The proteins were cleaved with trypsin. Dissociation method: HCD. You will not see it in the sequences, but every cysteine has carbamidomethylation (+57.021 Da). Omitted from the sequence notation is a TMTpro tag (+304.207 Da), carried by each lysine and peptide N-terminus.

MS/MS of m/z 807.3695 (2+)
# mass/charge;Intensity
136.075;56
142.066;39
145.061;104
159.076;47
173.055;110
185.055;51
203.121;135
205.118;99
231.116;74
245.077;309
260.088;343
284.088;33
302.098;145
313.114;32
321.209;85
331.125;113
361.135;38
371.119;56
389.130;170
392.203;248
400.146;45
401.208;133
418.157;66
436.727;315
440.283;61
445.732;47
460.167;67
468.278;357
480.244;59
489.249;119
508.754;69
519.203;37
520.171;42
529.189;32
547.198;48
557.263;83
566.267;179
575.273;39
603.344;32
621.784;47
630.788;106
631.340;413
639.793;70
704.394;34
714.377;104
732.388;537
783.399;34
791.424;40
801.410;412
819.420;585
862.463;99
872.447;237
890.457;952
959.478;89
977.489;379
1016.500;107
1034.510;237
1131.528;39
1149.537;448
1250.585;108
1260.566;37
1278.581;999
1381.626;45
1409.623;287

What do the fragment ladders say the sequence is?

The precursor at m/z 807.3695 with charge 2+ has a neutral mass of 1612.724 Da.

b ladder from the N-terminus, baseline proton = 1.007:
b1 468.278: +467.271 = Y with the terminal +304.21
b2 631.340: +163.062 = Y
b3 732.388: +101.048 = T
b4 819.420: +87.032 = S
b5 890.457: +71.037 = A
b6 977.489: +87.032 = S
b7 1034.510: +57.021 = G
b8 1149.537: +115.027 = D
b9 1278.581: +129.044 = E
b10 1409.623: +131.042 = M
Last b ion to whole peptide (MH+, less water): 186.10 = possibly W, or S + V (order not shown)

Putting the steps together: YYTSASGDEM(186.10 Da). This is not a full sequence.

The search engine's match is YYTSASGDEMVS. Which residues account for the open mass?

186.10: VS, 186.100 by calculation
Its calculated mass is 1612.725 Da, and the precursor gives 1612.724.

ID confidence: 99%
Marked peaks: y2 (205.118); b1 (468.278); b2 (631.340); b3 (732.388); b4 (819.420); b5 (890.457); b6 (977.489); b7 (1034.510); b8 (1149.537); b9 (1278.581); b10 (1409.623); b3-H2O (714.377); b4-H2O (801.410); b5-H2O (872.447); b6-H2O (959.478); b7-H2O (1016.500); b8-H2O (1131.528); b9-H2O (1260.566); a1 (440.283); a2 (603.344); a3 (704.394); a4 (791.424); a5 (862.463); a9 (1250.585); a10 (1381.626); internal SG (145.061); internal SA (159.076); internal GD (173.055); internal MV-CO (203.121); internal MV (231.116); internal DE (245.077); internal SGD (260.088); internal GDE-H2O (284.088); internal GDE (302.098); internal ASGD (331.125); internal SGDE (389.130); immonium Y (136.075)